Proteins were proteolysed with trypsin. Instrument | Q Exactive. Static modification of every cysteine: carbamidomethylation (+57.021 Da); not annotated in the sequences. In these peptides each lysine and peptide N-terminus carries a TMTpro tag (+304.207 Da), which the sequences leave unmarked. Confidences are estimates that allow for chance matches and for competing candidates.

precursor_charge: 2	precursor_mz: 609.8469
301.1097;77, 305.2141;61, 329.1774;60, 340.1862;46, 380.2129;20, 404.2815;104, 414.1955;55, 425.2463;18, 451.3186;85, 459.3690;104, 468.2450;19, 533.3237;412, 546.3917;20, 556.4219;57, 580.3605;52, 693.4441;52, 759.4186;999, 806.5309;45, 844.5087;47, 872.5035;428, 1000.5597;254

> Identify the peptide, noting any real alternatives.
VEPEIQLS
Reliability: 0.98

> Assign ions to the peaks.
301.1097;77 [unassigned], 305.2141;61 [intact tag], 329.1774;60 [y3-H2O+], 340.1862;46 [internal PEI], 380.2129;20 [unassigned], 404.2815;104 [b1+], 414.1955;55 [unassigned], 425.2463;18 [unassigned], 451.3186;85 [unassigned], 459.3690;104 [unassigned], 468.2450;19 [internal PEIQ], 533.3237;412 [b2+], 546.3917;20 [unassigned], 556.4219;57 [unassigned], 580.3605;52 [unassigned], 693.4441;52 [unassigned], 759.4186;999 [b4+], 806.5309;45 [unassigned], 844.5087;47 [a5+], 872.5035;428 [b5+], 1000.5597;254 [b6+]